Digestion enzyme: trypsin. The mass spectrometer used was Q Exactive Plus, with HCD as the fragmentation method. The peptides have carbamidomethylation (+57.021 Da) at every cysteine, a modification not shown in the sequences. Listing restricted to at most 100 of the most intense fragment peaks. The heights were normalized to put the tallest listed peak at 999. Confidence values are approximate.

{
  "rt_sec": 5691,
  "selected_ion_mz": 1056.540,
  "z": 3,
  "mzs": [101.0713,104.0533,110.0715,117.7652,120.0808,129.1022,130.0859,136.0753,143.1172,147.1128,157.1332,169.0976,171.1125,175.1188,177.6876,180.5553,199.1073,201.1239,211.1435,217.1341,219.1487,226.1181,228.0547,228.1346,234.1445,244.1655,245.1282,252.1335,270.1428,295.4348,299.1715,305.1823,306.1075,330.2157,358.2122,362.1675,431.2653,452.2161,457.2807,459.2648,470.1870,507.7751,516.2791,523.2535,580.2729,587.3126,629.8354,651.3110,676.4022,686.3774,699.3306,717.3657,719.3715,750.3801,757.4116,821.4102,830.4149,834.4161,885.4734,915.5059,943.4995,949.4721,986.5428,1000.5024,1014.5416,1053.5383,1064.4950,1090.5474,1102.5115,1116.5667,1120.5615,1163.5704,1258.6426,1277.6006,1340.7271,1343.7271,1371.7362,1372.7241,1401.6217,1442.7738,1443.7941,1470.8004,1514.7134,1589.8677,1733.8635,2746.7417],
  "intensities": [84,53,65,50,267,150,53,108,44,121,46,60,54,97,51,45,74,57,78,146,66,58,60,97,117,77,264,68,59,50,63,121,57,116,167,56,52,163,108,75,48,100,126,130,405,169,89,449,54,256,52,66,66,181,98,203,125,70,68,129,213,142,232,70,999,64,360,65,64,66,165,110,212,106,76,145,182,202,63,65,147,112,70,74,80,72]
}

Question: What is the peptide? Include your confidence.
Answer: RVSMELGGLAPFIVFDSANVDQAVAGAM(ox)ASK
Confidence: secure, 99%

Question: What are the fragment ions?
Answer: 1014.5416 = b(10), 651.3110 = y(7), 580.2729 = y(6), 1064.4950 = y(11), 120.0808 = b(2)-NH3²⁺, 245.1282 = PF internal, 686.3774 = b(13)²⁺, 986.5428 = a(10), 943.4995 = b(9), 1258.6426 = b(12), 821.4102 = y(9), 1371.7362 = b(13), 750.3801 = y(8), 587.3126 = y(7)-CH4SO, 358.2122 = PFI internal, 452.2161 = y(4), 129.1022 = y(1)-H2O, 217.1341 = PF-CO internal, 949.4721 = y(10), 523.2535 = y(5), 915.5059 = a(9), 516.2791 = y(6)-CH4SO, 830.4149 = b(8), 305.1823 = y(3), 147.1128 = y(1), 234.1445 = y(2), 1470.8004 = b(14), 1163.5704 = y(12), 457.2807 = PFIV internal, 1277.6006 = y(13), 507.7751 = b(10)²⁺, 228.1346 = LGG internal, 629.8354 = b(12)²⁺, 101.0713 = imm(Q), 1000.5024 = y(11)-CH4SO, 885.4734 = y(10)-CH4SO, 719.3715 = PFIVFD internal, 299.1715 = QAV internal, 169.0976 = AP internal, 362.1675 = VFD internal, 171.1125 = LG internal, 104.0533 = imm(M), 130.0859 = y(1)-NH3, 143.1172 = LG-CO internal

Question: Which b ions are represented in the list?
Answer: b8, b9, b10, b12, b13 and b14.